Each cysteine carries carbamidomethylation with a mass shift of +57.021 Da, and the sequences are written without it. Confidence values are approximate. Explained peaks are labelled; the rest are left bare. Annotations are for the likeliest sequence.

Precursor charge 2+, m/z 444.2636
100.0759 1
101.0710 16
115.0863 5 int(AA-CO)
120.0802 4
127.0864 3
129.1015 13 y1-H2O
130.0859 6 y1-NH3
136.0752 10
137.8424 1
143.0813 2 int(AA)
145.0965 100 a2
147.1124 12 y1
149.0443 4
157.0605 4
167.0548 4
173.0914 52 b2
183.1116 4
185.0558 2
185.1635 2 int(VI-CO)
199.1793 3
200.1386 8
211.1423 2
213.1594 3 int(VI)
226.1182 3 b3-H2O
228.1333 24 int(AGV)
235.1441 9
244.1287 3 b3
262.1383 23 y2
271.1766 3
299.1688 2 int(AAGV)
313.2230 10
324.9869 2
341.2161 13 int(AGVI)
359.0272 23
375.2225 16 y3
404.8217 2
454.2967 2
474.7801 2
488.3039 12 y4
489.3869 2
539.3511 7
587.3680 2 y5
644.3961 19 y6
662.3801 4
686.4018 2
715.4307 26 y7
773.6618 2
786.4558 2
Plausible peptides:
#1 TAAGVIIDK, probability 99%
Molecular formula: C39H70N10O13; Mass error: +0.3 ppm; Measured neutral mass: 886.513 Da; Stretches of unproven order: T1-A2

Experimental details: Digestion of the proteins employed trypsin. Instrument = Q Exactive. The peak lists were processed by MaxQuant, which moves fragments of known charge to their 1+ m/z.